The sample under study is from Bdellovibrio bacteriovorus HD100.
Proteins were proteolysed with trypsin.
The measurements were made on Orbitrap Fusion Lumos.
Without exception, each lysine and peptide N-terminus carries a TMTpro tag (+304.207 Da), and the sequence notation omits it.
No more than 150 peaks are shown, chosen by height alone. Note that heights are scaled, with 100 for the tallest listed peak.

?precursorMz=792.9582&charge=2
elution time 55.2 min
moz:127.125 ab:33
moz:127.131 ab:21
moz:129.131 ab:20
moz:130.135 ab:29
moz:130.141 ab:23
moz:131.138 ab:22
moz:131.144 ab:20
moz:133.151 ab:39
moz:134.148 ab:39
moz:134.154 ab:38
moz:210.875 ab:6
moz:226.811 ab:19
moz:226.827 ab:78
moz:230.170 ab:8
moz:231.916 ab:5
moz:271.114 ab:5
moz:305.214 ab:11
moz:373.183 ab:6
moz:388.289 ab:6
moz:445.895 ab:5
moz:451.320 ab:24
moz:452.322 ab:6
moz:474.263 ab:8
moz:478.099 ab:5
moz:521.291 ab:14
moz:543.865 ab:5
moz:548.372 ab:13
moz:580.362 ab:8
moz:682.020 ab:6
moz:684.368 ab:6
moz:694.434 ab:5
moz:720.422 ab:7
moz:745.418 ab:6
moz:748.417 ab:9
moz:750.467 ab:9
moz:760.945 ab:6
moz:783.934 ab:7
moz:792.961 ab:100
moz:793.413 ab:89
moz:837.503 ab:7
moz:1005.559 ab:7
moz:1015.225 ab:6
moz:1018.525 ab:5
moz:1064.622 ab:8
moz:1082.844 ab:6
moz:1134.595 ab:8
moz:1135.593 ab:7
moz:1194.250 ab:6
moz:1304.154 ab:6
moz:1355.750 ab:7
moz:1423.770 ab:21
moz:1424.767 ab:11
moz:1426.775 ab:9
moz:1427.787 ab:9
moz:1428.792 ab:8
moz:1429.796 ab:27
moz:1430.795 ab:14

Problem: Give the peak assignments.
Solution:
  451.320 y1
  580.362 y2
  750.467 y4
  837.503 y5
  1064.622 y7
  521.291 b2
  748.417 b4
  1005.559 b7
  1134.595 b8
  720.422 a4
  792.961 precursor++
  305.214 cleaved tag
  127.125 tag reporter
  127.131 tag reporter
  129.131 tag reporter
  130.135 tag reporter
  130.141 tag reporter
  131.138 tag reporter
  131.144 tag reporter
  133.151 tag reporter
  134.148 tag reporter
  134.154 tag reporter
  452.322 y1 M+1
  1135.593 b8 M+1

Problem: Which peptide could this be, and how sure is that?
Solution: TDNLSGIEK
How sure: very high

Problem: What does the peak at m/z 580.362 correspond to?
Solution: The peak at m/z 580.362 is assigned to y2, which represents the last 2 residues (EK), charge 1+.

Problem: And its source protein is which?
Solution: Phospholipase D family protein (Bd1516, Q6MMV7), residues 294 to 302.

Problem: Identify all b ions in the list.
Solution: b2, b4, b7 and b8.